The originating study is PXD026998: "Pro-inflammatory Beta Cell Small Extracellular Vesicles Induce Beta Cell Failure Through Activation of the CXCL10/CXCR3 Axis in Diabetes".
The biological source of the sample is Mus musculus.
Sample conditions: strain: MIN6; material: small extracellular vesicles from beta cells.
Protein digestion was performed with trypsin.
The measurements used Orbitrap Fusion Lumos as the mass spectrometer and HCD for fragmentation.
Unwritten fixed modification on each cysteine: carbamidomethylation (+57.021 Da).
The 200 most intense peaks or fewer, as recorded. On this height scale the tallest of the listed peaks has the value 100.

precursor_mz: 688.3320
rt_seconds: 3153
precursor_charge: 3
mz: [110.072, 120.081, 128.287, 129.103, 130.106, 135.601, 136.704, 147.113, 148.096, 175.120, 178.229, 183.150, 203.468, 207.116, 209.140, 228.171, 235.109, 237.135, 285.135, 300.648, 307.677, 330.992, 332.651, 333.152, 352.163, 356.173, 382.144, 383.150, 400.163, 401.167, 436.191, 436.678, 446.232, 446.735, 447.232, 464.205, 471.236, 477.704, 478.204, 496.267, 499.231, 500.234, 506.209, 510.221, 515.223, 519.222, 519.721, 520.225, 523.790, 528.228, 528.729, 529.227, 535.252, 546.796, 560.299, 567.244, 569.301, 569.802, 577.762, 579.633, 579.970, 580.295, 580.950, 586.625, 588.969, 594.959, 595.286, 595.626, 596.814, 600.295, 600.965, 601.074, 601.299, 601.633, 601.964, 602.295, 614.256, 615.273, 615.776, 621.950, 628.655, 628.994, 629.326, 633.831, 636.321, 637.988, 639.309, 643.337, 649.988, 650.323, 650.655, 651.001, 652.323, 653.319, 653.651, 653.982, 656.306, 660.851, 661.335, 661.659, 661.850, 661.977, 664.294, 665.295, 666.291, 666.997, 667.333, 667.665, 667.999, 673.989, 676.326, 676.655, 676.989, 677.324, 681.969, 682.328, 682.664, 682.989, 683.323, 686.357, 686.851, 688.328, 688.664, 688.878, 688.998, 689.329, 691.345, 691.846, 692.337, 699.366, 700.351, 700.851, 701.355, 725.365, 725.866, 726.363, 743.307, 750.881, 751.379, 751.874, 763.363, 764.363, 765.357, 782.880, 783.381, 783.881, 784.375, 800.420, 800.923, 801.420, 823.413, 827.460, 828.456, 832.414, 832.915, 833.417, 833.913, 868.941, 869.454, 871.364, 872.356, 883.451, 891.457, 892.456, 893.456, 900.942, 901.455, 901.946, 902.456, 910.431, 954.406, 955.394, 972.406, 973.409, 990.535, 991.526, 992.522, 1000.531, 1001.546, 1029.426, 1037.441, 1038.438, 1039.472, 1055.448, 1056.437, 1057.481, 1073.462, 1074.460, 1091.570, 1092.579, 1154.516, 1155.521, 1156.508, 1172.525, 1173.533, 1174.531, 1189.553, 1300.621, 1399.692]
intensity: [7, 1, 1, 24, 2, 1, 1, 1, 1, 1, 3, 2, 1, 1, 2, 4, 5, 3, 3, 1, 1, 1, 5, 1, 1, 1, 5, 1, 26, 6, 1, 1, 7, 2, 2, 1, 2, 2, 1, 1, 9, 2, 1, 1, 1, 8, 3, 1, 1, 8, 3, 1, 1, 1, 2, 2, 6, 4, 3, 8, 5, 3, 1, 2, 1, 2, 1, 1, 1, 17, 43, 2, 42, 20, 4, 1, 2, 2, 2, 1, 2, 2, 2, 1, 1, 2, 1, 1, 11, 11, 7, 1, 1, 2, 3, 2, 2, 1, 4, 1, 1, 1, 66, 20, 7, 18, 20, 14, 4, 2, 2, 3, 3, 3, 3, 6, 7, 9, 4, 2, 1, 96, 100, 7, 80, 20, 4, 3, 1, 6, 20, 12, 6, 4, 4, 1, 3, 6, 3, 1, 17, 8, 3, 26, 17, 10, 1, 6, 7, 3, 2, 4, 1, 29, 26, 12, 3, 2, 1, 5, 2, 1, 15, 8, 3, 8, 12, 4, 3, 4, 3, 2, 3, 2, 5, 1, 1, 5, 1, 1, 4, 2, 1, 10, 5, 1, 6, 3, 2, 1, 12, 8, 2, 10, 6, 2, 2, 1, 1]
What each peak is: imm. H = 110.072 | imm. F = 120.081 | y1 = 175.120 | int. HV-CO = 209.140 | int. VK = 228.171 | a2 = 235.109 | int. HV = 237.135 | int. FH = 285.135 | y5^2+ = 332.651 | y5^2+ isotope = 333.152 | int. HVD = 352.163 | b3 = 400.163 | b3 isotope = 401.167 | y7^2+ = 446.232 | y7^2+ isotope = 446.735 | y7^2+ 2nd isotope = 447.232 | a4 = 471.236 | b8-H2O^2+ = 477.704 | b8-H2O^2+ isotope = 478.204 | b4 = 499.231 | b4 isotope = 500.234 | b9-H2O^2+ = 528.228 | b9-H2O^2+ isotope = 528.729 | b9-H2O^2+ 2nd isotope = 529.227 | y4 = 567.244 | b10-H2O^2+ = 577.762 | y10^2+ = 596.814 | y5-CH4SO = 600.295 | y15^3+ = 600.965 | y15^3+ isotope = 601.299 | y15^3+ 2nd isotope = 601.633 | y15^3+ 3rd isotope = 601.964 | b5 = 614.256 | y16^3+ = 649.988 | y16^3+ isotope = 650.323 | y16^3+ 2nd isotope = 650.655 | y11-NH3^2+ = 652.323 | y11^2+ = 660.851 | y5 = 664.294 | y5 isotope = 665.295 | precursor-CH4SO^3+ = 666.997 | precursor-CH4SO^3+ isotope = 667.333 | precursor-CH4SO^3+ 2nd isotope = 667.665 | precursor-CH4SO^3+ 3rd isotope = 667.999 | precursor-H2O^3+ = 682.328 | precursor-H2O^3+ isotope = 682.664 | precursor^3+ = 688.328 | precursor^3+ isotope = 688.664 | precursor^3+ 2nd isotope = 688.998 | precursor^3+ 3rd isotope = 689.329 | b12-H2O^2+ = 691.345 | b12-H2O^2+ isotope = 691.846 | y6-CH4SO = 699.366 | b12^2+ = 700.351 | b12^2+ isotope = 700.851 | b12^2+ 2nd isotope = 701.355 | y12^2+ = 725.365 | y12^2+ isotope = 725.866 | y12^2+ 2nd isotope = 726.363 | b6 = 743.307 | y13-CH4SO^2+ = 750.881 | y13-CH4SO^2+ isotope = 751.379 | y13-CH4SO^2+ 2nd isotope = 751.874 | y6 = 763.363 | y6 isotope = 764.363 | y13^2+ = 782.880 | y13^2+ isotope = 783.381 | y13^2+ 2nd isotope = 783.881 | y14-CH4SO^2+ = 800.420 | y14-CH4SO^2+ isotope = 800.923 | y14-CH4SO^2+ 2nd isotope = 801.420 | y14-H2O^2+ = 823.413 | y7-CH4SO = 827.460 | y7-CH4SO isotope = 828.456 | y14^2+ = 832.414 | y14^2+ isotope = 832.915 | y14^2+ 2nd isotope = 833.417 | y14^2+ 3rd isotope = 833.913 | y15-CH4SO^2+ = 868.941 | b7 = 871.364 | y7 = 891.457 | y7 isotope = 892.456 | y7 2nd isotope = 893.456 | y15^2+ = 900.942 | b8-H2O = 954.406 | b8-NH3 = 955.394 | b8 = 972.406 | b8 isotope = 973.409 | y8 = 990.535 | b9-H2O = 1055.448 | b9-NH3 = 1056.437 | b9 = 1073.462 | b9 isotope = 1074.460 | y9 = 1091.570 | y9 isotope = 1092.579 | b10-H2O = 1154.516 | b10-H2O isotope = 1155.521 | b10 = 1172.525 | b10 isotope = 1173.533 | b10 2nd isotope = 1174.531 | b11 = 1300.621 | b12 = 1399.692
First choice: DFHVDEQTTVKVPMM(ox)NR, low or DFHVDEQTTVKVPM(ox)MNR, very low
Localization is not certain.
Species: Bos taurus